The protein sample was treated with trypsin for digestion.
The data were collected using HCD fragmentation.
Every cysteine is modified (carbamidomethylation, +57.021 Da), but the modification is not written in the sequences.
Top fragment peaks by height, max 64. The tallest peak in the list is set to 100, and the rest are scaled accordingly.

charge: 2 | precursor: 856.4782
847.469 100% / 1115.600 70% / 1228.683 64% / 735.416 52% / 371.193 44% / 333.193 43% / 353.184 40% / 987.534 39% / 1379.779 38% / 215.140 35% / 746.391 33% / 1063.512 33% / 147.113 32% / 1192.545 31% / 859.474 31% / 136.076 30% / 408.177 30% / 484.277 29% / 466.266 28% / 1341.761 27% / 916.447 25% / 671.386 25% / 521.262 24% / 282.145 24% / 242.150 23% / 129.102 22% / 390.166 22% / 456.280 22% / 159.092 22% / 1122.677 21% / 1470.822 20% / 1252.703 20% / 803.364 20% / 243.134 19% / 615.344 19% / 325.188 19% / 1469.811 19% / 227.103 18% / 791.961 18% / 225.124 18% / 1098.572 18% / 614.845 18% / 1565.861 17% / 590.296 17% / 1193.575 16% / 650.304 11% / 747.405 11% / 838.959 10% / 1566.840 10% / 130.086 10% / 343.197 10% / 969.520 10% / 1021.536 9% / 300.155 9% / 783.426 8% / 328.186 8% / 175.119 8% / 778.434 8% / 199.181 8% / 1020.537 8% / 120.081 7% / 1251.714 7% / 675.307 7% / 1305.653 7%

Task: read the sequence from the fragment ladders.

For the precursor at m/z 856.4782 in charge state 2+, the neutral mass is 1710.942 Da.

Start at 19.018 (water plus a proton) and follow the y series from the C-terminus:
y1 147.113: +128.095 = K
y2 333.193: +186.080 = W
y4 590.296: +257.103 = possibly A + W, or C(+57.02) + P, or E + Q
y5 746.391: +156.095 = R
y6 859.474: +113.083 = L/I
y7 987.534: +128.060 = Q
y8 1115.600: +128.066 = Q
y9 1228.683: +113.083 = L/I
y10 1341.761: +113.078 = L/I
y 1469.811: +128.050 = possibly Q, or A + G
How far from the last y ion to MH+? 242.14 = possibly E + L/I, or K + N

Stepping through the b ions from the N-terminus, beginning from a proton (1.007):
b2 243.134: +242.127 = possibly E + L/I, or K + N
b3 300.155: +57.021 = G
b4 371.193: +71.038 = A
b5 484.277: +113.084 = L/I
b 1122.677: +638.400 = a gap that this step does not resolve
b 1251.714: +129.037 = E
b 1379.779: +128.065 = Q
b 1565.861: +186.082 = W
The whole peptide (MH+ - H2O) lies 128.08 above the last b ion, matching K

These steps get as far as (242.127 Da)GALLQQLREQWK, leaving the gaps open. Leu and Ile weigh the same, so both are written L.

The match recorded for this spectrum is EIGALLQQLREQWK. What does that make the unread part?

242.127 = EI (calculated 242.127)
Calculated mass 1710.942 Da; observed 1710.942 Da.

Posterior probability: 0.99
Peak labels:
129.10: y(1)-H2O
130.09: y(1)-NH3
147.11: y(1)
159.09: immonium W
215.14: a(2)
225.12: b(2)-H2O
242.15: int(LQ)
243.13: b(2)
282.15: b(3)-H2O
300.16: b(3)
333.19: y(2)
343.20: a(4)
353.18: b(4)-H2O
371.19: b(4)
456.28: a(5)
466.27: b(5)-H2O
484.28: b(5)
590.30: y(4)
614.85: y(9)++
615.34: y(9)++ M+1
671.39: y(10)++
735.42: y(12)++
746.39: y(5)
783.43: b(13)++
791.96: y(13)++
847.47: precursor-H2O++
859.47: y(6)
969.52: y(7)-H2O
987.53: y(7)
1098.57: y(8)-NH3
1115.60: y(8)
1122.68: b(10)
1228.68: y(9)
1251.71: b(11)
1341.76: y(10)
1379.78: b(12)
1469.81: y(12)
1470.82: y(12) M+1
1565.86: b(13)